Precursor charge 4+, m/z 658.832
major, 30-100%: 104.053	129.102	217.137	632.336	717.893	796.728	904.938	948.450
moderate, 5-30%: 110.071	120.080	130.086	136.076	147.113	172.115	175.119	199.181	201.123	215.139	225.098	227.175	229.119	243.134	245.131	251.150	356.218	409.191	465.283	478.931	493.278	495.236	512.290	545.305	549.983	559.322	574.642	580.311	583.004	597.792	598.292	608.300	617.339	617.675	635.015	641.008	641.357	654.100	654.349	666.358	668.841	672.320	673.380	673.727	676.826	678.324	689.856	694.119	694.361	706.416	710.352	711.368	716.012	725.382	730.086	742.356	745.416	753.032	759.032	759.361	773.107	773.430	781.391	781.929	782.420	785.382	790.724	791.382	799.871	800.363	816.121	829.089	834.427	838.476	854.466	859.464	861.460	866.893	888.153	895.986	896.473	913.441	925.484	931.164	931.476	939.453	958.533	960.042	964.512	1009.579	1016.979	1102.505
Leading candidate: MILELHSPLDMHLHLRDGDMMK, 0.90
Molecular formula: C113H186N32O32S4 | Explained intensity: 43% | Cleavages seen: 14 of 21 | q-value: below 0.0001 | From protein: Dihydroorotase (pyrC, B2UP66) | Protein positions: 1-22 | Species: Akkermansia muciniphila | Measured neutral mass: 2631.299 Da
Peak assignments: 104.05: imm M; 110.07: imm H; 129.10: y1-H2O; 130.09: y1-NH3; 147.11: y1; 217.14: a2; 245.13: b2; 356.22: int(ILE); 409.19: y3; 493.28: int(LELH); 495.24: y12³⁺; 597.79: y20⁴⁺; 608.30: y10²⁺; 676.83: y11²⁺; 678.32: y17³⁺; 716.01: y18³⁺; 742.36: y12²⁺; 759.03: y19³⁺; 759.36: y19³⁺+i; 796.73: y20³⁺; 799.87: y13²⁺; 834.43: b14²⁺; 904.94: y15²⁺; 939.45: y16-H2O²⁺; 948.45: y16²⁺; 1016.98: y17²⁺; 1102.51: y9
Likely co-fragmented peptide: KGFNNTRFQDKILIVNLSQLER [z=4] - 175.12: y1; 545.31: y4; 632.34: y5; 745.42: y6; 859.46: y7; 958.53: y8

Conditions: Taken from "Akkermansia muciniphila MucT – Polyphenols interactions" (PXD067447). Organism: Akkermansia muciniphila ATCC BAA-835. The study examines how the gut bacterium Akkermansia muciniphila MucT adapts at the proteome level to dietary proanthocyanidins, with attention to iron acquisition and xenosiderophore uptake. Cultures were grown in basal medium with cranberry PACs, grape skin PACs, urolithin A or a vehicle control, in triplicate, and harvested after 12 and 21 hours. Recorded for this sample: strain: MucT (ATCC BAA-835); material: cells; medium: basal medium; treatment: vehicle control; time: 21 h. Protease used: trypsin. Instrument used: Orbitrap Exploris 480. Fragmentation used: HCD.